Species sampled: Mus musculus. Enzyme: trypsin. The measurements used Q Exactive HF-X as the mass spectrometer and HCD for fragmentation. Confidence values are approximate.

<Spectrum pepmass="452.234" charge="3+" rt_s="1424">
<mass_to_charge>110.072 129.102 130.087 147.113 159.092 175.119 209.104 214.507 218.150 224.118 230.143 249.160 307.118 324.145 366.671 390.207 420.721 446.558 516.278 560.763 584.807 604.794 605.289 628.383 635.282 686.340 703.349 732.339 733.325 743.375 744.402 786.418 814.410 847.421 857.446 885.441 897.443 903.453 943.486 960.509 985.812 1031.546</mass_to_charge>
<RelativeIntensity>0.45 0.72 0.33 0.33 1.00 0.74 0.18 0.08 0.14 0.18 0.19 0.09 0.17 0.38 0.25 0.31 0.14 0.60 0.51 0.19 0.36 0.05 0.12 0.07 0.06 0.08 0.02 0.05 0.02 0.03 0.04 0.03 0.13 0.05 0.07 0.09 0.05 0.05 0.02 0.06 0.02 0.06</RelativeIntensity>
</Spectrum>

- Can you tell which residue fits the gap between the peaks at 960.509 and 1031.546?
  A gap of 71.037 fits alanine (A), residue mass 71.037.

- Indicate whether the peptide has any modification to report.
  No modifications to list.

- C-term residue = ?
  Lysine, written K.

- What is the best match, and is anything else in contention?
  #1 WHALSREEQAK | secure

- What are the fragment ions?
  y1 = 147.113; y2 = 218.150; y7 = 847.421; y8 = 960.509; y9 = 1031.546; y9 2+ = 516.278; y10 2+ = 584.807; y10 3+ = 390.207; b2 = 324.145; b10 2+ = 604.794; y1-H2O = 129.102; y1-NH3 = 130.087; y6-NH3 = 743.375; y8-NH3 = 943.486; b9-NH3 2+ = 560.763; p-NH3 3+ = 446.558; HA internal = 209.104; H immonium = 110.072; W immonium = 159.092